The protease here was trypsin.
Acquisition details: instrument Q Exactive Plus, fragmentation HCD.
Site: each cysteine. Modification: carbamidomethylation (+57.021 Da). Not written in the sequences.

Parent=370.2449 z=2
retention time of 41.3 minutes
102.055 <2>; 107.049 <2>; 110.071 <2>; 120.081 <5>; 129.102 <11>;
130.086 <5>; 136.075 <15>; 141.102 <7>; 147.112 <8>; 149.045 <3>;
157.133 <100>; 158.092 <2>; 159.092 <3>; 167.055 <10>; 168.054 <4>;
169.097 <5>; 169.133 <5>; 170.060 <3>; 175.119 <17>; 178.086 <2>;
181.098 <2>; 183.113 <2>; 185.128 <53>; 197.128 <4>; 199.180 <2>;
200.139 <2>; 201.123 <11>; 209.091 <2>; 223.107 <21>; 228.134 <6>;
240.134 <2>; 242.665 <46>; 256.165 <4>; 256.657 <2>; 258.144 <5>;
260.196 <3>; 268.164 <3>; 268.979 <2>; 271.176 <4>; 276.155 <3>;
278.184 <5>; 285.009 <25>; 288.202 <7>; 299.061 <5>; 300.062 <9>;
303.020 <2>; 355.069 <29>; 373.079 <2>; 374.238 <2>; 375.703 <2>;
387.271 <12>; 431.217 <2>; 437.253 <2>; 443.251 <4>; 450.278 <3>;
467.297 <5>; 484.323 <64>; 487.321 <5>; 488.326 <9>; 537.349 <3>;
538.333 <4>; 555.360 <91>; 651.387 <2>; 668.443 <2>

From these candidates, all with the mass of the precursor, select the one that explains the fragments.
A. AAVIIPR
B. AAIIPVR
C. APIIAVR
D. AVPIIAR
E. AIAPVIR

E.

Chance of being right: 99%
What each peak is:
- 175.119: y1+
- 288.202: y2+
- 387.271: y3+
- 484.323: y4+
- 242.665: y4++
- 555.360: y5+
- 278.184: y5++
- 668.443: y6+
- 185.128: b2+
- 256.165: b3+
- 158.092: y1-NH3+
- 271.176: y2-NH3+
- 467.297: y4-NH3+
- 538.333: y5-NH3+
- 157.133: a2+
- 141.102: AP-CO internal
- 169.097: AP internal
- 169.133: PV-CO internal
- 197.128: PV internal
- 268.164: APV internal